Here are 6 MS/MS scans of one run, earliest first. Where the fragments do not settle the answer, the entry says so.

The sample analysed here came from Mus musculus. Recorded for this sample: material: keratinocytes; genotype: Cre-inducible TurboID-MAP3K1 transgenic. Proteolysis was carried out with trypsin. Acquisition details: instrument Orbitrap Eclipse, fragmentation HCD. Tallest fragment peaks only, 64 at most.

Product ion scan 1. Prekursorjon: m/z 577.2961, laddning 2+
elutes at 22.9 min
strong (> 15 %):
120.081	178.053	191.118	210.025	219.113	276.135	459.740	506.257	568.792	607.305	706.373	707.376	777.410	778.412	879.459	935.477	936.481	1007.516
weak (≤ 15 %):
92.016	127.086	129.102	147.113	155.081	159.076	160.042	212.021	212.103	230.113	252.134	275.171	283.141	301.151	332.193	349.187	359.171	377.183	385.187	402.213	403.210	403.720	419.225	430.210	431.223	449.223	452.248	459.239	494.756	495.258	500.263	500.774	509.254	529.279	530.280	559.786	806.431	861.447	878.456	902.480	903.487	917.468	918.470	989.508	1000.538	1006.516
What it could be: not identified

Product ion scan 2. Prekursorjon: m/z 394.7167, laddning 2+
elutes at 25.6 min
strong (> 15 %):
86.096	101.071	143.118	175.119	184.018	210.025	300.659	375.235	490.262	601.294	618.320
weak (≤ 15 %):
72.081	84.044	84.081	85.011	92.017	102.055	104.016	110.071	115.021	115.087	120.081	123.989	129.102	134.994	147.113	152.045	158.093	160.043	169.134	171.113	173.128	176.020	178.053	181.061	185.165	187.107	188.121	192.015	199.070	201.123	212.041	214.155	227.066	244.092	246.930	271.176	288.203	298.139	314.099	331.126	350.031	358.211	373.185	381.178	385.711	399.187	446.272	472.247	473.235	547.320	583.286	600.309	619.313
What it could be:
1) GLQDSIR	90%
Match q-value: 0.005 | Residues whose order the peaks leave open: G1-L2
Fragment annotation: y1 at 175.119 | y2 at 288.203 | y3 at 375.235 | y4 at 490.262 | y5 at 618.320 | b2 at 171.113 | y1-17 at 158.093 | y3-17 at 358.211 | y4-18 at 472.247 | y4-17 at 473.235 | y5-18 at 600.309 | y5-17 at 601.294 | y5-18^2 at 300.659 | a2 at 143.118 | a3 at 271.176 | precursor-18^2 at 385.711 | SI-28 internal at 173.128 | SI internal at 201.123 | QD internal at 244.092 | QDS internal at 331.126 | imm. Q-17 at 84.044 | imm. L/I at 86.096 | imm. Q at 101.071

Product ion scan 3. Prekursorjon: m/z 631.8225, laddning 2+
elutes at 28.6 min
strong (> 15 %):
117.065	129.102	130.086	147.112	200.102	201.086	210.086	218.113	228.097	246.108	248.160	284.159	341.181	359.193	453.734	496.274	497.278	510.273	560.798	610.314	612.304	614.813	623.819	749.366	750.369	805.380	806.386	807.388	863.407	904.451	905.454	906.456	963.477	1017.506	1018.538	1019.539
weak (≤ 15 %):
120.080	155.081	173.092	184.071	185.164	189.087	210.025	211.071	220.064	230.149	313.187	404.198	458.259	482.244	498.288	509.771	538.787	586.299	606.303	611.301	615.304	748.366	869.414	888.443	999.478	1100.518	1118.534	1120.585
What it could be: no reliable match

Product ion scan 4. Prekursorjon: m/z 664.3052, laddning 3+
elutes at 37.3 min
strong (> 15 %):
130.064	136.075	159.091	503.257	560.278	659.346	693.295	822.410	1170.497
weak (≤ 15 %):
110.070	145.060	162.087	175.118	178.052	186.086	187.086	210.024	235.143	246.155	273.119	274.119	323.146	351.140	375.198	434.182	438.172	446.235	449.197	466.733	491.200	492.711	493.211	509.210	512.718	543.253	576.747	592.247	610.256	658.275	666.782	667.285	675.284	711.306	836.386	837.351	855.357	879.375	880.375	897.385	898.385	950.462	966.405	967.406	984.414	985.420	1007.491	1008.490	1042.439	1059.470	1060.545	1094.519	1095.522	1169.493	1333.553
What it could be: unknown

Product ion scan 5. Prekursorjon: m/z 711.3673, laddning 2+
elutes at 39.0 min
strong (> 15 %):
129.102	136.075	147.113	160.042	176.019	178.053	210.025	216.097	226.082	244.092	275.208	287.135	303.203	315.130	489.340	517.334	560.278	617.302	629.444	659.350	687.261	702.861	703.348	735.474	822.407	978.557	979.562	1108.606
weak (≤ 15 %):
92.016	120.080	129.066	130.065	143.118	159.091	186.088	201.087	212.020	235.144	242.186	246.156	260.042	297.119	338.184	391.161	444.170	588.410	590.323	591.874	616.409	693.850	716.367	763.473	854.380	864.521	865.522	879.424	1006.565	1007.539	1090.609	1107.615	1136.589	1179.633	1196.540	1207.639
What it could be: unassigned

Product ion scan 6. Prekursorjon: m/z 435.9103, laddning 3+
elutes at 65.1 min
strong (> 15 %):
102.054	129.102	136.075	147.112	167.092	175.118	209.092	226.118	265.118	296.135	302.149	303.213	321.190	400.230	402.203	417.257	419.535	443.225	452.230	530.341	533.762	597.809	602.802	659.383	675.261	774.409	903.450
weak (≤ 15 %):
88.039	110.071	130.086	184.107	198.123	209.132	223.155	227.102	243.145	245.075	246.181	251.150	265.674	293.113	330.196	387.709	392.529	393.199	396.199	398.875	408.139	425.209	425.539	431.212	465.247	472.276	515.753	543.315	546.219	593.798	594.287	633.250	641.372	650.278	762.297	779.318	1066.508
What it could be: no confident match
Some peaks fit a peptide that may have been co-isolated: NKYEDEINKR (3+), giving y1 at 175.118 | b2 at 243.145 | y2 at 303.213 | y3 at 417.257 | y4 at 530.341 | b5 at 650.278 | y5 at 659.383 | y6 at 774.409 | b6 at 779.318 | y7 at 903.450